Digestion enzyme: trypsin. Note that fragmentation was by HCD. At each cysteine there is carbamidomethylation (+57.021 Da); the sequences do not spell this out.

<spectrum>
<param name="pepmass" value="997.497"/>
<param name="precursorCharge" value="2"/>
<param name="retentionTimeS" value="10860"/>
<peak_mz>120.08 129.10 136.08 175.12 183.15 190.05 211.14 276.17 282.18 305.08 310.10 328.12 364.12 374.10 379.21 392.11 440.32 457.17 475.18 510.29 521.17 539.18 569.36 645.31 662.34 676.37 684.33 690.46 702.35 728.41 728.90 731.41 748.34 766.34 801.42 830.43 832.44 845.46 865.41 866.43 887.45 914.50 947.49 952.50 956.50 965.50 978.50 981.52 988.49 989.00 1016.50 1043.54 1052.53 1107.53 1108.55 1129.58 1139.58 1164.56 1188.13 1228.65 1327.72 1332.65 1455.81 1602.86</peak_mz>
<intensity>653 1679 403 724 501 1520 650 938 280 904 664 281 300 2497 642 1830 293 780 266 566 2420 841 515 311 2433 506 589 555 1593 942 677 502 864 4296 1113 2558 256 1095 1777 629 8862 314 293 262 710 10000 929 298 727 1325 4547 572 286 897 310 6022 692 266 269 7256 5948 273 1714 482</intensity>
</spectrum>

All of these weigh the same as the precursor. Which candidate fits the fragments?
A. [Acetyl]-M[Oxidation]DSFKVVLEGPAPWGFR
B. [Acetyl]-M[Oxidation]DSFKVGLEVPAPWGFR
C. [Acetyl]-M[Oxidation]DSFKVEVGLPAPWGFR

A fits best. b and y ions matched: 22 for A, 17 for B and 17 for C.

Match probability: 0.99
Ions assigned: 965.50: precursor-CH4SO++ | 887.45: y8 | 1228.65: y11 | 1129.58: y10 | 1327.72: y12 | 1016.50: y9 | 766.34: b6 | 830.43: y7 | 374.10: b3-H2O | 662.34: y5 | 521.17: b4-H2O | 392.11: b3 | 865.41: b7 | 1455.81: y13 | 702.35: b6-CH4SO | 190.05: b1 | 989.00: precursor-H2O++ iso1 | 801.42: b7-CH4SO | 845.46: y15++ | 728.41: y13++ | 276.17: internal FK | 978.50: b8 | 305.08: b2 | 1107.53: b9 | 748.34: b6-H2O | 539.18: b4 | 988.49: precursor-H2O++ | 175.12: y1 | 120.08: F immonium | 379.21: y3 | 1043.54: b9-CH4SO | 914.50: b8-CH4SO | 645.31: y5-NH3 | 364.12: a3 | 440.32: internal KVVL | 328.12: b3-CH4SO | 1332.65: b12 | 475.18: b4-CH4SO | 1164.56: b10